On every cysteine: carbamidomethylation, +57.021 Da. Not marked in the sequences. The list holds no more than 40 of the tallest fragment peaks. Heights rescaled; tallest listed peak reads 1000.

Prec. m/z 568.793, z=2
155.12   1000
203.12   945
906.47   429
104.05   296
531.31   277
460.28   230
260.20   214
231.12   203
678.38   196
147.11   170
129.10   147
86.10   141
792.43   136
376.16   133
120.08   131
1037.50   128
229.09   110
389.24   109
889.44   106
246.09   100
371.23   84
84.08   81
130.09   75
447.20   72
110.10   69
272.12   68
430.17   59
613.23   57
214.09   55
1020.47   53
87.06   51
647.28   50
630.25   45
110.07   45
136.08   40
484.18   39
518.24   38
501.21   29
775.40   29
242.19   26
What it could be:
1. VMNNFAAELK (prob. 99%)
PTMs: none
Intensity explained: 75%
Cleavages seen: 9 of 9
Neutral mass: 1135.571 Da
Peak assignments:
* 84.08 = imm(K-NH3)
* 86.10 = imm(L/I)
* 87.06 = imm(N)
* 104.05 = imm(M)
* 120.08 = imm(F)
* 129.10 = y1-H2O
* 130.09 = y1-NH3
* 147.11 = y1
* 203.12 = a2
* 229.09 = NN internal
* 231.12 = b2
* 242.19 = y2-H2O
* 246.09 = MN internal
* 260.20 = y2
* 272.12 = AAE internal
* 371.23 = y3-H2O
* 376.16 = NNF internal
* 389.24 = y3
* 447.20 = NNFA internal
* 460.28 = y4
* 531.31 = y5
* 678.38 = y6
* 775.40 = y7-NH3
* 792.43 = y7
* 889.44 = y8-NH3
* 906.47 = y8
* 1037.50 = y9

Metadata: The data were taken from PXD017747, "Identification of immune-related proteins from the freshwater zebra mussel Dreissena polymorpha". Material from Dreissena polymorpha was analysed. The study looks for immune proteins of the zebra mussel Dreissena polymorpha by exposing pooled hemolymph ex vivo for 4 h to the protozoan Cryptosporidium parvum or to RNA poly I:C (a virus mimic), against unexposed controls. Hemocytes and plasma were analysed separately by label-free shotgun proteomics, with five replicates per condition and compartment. Protease used: trypsin. The mass spectrometer used for acquisition was Q Exactive HF.